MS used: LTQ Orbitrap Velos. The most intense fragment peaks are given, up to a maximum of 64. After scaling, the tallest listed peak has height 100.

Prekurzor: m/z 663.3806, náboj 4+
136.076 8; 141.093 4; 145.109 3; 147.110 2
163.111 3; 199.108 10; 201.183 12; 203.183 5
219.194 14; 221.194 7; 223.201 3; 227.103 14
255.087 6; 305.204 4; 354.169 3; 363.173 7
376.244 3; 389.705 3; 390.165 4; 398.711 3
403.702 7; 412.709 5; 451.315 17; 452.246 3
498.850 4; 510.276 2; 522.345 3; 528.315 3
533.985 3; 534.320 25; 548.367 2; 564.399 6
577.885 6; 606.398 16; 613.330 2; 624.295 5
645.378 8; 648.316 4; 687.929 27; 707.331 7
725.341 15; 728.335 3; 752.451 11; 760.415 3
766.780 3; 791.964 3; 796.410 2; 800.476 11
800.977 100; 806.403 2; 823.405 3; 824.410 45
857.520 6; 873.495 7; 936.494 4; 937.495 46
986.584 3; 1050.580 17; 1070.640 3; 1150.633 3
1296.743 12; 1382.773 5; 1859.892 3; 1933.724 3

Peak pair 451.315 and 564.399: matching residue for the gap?
Peak-to-peak difference 113.084; matches leucine or isoleucine (L/I), residue mass 113.084.

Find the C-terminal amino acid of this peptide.
K, that is, lysine.

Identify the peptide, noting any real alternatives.
1. (itraq8)-M(ox)GDTVLLPEYGGTK(itraq8)IK(itraq8) (0.99)

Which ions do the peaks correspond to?
y1 = 451.32; y2 = 564.40; y3 2+ = 498.85; y5 2+ = 577.89; y6 2+ = 606.40; y7 2+ = 687.93; y8 2+ = 752.45; y9 2+ = 800.98; y9 3+ = 534.32; y10 2+ = 857.52; b1 = 452.25; b3 = 624.30; b4 = 725.34; b5 = 824.41; b6 = 937.50; b7 = 1050.58; y9-H2O 2+ = 791.96; b4-H2O = 707.33; b5-CH4SO = 760.42; b5-H2O = 806.40; b6-CH4SO = 873.50; b7-CH4SO = 986.58; a5 = 796.41; int(PE-CO) = 199.11; int(PE) = 227.10; int(PEY) = 390.17; Y immonium = 136.08

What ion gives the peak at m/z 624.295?
m/z 624.295: b3, the first 3 residues (MGD), charge 1+.